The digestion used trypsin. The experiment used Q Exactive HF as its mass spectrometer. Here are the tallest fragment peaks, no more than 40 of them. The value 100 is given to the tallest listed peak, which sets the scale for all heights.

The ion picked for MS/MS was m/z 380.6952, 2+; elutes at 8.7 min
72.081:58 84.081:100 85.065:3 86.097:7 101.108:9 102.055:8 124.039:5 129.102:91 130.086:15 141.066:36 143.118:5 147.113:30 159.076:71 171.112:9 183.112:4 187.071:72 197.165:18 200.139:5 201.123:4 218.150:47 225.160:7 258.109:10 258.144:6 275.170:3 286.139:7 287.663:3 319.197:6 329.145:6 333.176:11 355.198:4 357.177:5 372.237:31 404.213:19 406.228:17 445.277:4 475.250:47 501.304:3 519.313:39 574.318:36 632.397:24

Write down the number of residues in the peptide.
A total of 8 residues.

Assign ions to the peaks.
147.113 = y1 +K, 218.150 = y2 +A, 333.176 = y3 +D, 404.213 = y4 +A, 475.250 = y5 +A, 574.318 = y6 +V, 287.663 = y6²⁺, 187.071 = b2 +GE, 286.139 = b3 +V, 357.177 = b4 +A, 129.102 = y1-H2O, 130.086 = y1-NH3, 200.139 = y2-H2O, 201.123 = y2-NH3, 159.076 = a2, 258.144 = a3, 143.118 = int. VA-CO, 171.112 = int. VA, 258.109 = int. AAD, 329.145 = int. AADA, 72.081 = imm(V), 84.081 = imm(K-NH3), 101.108 = imm(K), 102.055 = imm(E)

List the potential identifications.
- GEVAADAK - almost certain, 99%